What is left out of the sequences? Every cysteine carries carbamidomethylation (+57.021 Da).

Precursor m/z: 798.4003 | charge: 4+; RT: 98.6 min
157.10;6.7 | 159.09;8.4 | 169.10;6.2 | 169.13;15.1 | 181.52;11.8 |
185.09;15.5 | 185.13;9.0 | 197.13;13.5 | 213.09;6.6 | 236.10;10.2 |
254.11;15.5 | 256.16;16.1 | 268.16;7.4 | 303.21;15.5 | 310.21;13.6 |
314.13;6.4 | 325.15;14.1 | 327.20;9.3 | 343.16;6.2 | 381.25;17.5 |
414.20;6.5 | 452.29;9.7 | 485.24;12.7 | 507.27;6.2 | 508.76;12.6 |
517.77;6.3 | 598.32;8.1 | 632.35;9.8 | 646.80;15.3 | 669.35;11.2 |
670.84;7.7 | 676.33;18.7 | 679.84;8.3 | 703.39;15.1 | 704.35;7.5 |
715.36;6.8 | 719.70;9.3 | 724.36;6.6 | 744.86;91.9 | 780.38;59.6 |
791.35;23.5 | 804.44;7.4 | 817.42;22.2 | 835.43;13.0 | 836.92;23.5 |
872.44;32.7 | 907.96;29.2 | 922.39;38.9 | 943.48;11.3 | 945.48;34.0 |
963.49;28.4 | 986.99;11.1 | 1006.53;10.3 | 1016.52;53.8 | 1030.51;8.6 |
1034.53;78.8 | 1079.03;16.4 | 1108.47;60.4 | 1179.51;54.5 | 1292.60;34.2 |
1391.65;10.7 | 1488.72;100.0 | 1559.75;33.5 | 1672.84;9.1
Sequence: ETTPVHGLQAPSSAAAIAPVLAWMDEEDRK, probability 0.99
PTMs: none | Share of listed intensity explained: 90% | Cleavages seen: 19 of 29 | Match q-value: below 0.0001 | From protein: Bifunctional dihydrofolate reductase-thymidylate synthase (Q07422) | Location: 274-303 | Protein's organism: Toxoplasma gondii | Residues whose order the peaks leave open: E1-L8, E26-D28, R29-K30
Fragment assignments:
m/z 157.10: int(PS-CO)
m/z 159.09: immonium W
m/z 169.10: int(AP)
m/z 169.13: int(PV-CO)
m/z 185.09: int(PS)
m/z 185.13: int(AI)
m/z 197.13: int(PV)
m/z 213.09: b2-H2O
m/z 256.16: int(AAI)
m/z 268.16: int(APV)
m/z 303.21: y2
m/z 310.21: int(PVL)
m/z 314.13: b3-H2O
m/z 327.20: int(AAAI)
m/z 343.16: int(APSS)
m/z 381.25: int(IAPV)
m/z 414.20: int(PSSAA)
m/z 485.24: int(PSSAAA)
m/z 508.76: b10-H2O++
m/z 517.77: b10++
m/z 632.35: int(PVHGLQ)
m/z 646.80: y10++
m/z 676.33: y5
m/z 679.84: b14-H2O++
m/z 715.36: b15-H2O++
m/z 719.70: y20+++
m/z 724.36: b15++
m/z 744.86: y12++
m/z 780.38: y13++
m/z 791.35: y6
m/z 817.42: b8-H2O
m/z 835.43: b8
m/z 836.92: y14++
m/z 872.44: y15++
m/z 907.96: y16++
m/z 922.39: y7
m/z 943.48: y17++
m/z 945.48: b9-H2O
m/z 963.49: b9
m/z 986.99: y18++
m/z 1006.53: a10
m/z 1016.52: b10-H2O
m/z 1030.51: y19++
m/z 1034.53: b10
m/z 1079.03: y20++
m/z 1108.47: y8
m/z 1179.51: y9
m/z 1292.60: y10
m/z 1391.65: y11
m/z 1488.72: y12
m/z 1559.75: y13
m/z 1672.84: y14

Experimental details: The sample material stems from Toxoplasma gondii ME49. Recorded for this sample: strain: ME49; extract: in-gel tryptic digest. enzyme=trypsin. Mass spectrometer: Orbitrap Eclipse.